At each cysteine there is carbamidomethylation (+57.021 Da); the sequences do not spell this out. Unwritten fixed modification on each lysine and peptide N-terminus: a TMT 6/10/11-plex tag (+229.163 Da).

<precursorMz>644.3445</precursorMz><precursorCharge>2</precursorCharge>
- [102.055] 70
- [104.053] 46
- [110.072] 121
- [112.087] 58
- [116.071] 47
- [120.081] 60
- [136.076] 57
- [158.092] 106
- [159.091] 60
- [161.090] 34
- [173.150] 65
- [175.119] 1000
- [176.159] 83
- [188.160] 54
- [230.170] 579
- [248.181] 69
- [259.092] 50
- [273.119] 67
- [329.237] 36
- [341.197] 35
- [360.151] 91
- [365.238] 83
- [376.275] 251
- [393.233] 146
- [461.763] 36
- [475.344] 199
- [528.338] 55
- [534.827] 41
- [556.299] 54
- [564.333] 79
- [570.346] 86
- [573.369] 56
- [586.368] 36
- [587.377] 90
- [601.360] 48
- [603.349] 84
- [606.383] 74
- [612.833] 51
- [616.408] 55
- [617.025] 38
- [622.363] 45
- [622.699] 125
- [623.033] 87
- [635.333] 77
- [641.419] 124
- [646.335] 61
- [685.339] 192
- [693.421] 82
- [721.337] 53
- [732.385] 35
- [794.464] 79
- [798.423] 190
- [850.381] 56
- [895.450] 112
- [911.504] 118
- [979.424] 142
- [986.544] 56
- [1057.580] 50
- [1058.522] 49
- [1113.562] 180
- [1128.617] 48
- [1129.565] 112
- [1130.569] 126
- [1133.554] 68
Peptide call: YYELLSDR (prob. 99%)
Modified residues: only the fixed ones; Cleavages seen: 6 of 7; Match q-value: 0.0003; From protein: Tyrosine--tRNA ligase (tyrS, A0A6P1ZFN9); Location: 252-259; Organism: Oceanidesulfovibrio marinus; Observed mass: 1286.674 Da; Order taken from the database: S6-D7
Identified fragments: {"imm(E)": 102.055, "imm(R-17)": 112.087, "imm(Y)": 136.076, "y1-17": 158.092, "y1": 175.119, "whole tag": 230.170, "y2-17": 273.119, "y3-17": 360.151, "a1": 365.238, "b1": 393.233, "b2": 556.299, "y5": 603.349, "precursor-18^2": 635.333, "b3": 685.339, "y6": 732.385, "b4": 798.423, "y7": 895.450, "b5": 911.504, "b7": 1113.562}

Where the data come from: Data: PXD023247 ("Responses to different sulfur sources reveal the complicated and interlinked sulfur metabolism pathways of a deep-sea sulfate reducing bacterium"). The specimen is from Oceanidesulfovibrio marinus. Recorded for this sample: run type: fraction series; strain: CS1; material: cells. The peptides come from proteins digested with trypsin. How were the spectra acquired? On Q Exactive Plus, using HCD.